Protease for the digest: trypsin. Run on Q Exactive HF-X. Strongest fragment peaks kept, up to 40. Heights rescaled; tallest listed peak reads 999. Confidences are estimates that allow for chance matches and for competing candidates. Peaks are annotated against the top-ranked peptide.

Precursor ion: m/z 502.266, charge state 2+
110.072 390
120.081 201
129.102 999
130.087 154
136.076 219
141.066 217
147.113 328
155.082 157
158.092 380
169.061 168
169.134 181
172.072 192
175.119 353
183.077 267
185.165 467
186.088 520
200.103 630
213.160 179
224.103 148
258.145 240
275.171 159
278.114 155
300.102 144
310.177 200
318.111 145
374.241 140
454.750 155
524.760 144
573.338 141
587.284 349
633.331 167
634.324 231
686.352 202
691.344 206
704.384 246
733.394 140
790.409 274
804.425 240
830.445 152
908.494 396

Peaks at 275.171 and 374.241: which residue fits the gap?
The separation is 99.070, consistent with valine (V) at residue mass 99.068.

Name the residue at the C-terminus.
Lysine [K].

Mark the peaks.
147.113 = y1 +K, 275.171 = y2 +Q, 374.241 = y3 +V, 691.344 = y6 +DAM, 804.425 = y7 +I, 200.103 = b2 +AQ, 129.102 = y1-H2O, 130.087 = y1-NH3, 258.145 = y2-NH3, 183.077 = b2-NH3, 318.111 = internal DAM

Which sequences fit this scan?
{"AQIDAMVQK": "99%"}

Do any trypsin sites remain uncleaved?
No, none.